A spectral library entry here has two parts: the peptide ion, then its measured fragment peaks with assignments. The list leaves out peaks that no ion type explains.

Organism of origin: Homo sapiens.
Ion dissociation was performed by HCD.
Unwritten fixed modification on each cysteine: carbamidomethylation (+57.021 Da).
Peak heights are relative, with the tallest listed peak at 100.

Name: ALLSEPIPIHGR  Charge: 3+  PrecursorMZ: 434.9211
157.134 38 a2
173.129 2 internal LS-CO
175.119 3 y1
183.114 3 internal LS-H2O
183.150 33 internal PI-CO
185.103 1 y3²⁺
185.129 19 b2
189.087 7 internal SE-CO
199.072 2 internal SE-H2O
201.124 3 internal LS
211.145 13 internal PI
217.082 9 internal SE
232.141 3 y2
290.172 34 y5²⁺
314.134 4 internal SEP
369.201 15 y3
395.243 15 y7²⁺
450.755 11 y8-H2O²⁺
482.287 4 y4
503.280 3 y9²⁺
559.816 3 y10²⁺
562.311 4 y5-NH3
579.338 100 y5
692.422 4 y6
789.475 41 y7
Chance of being right: 0.99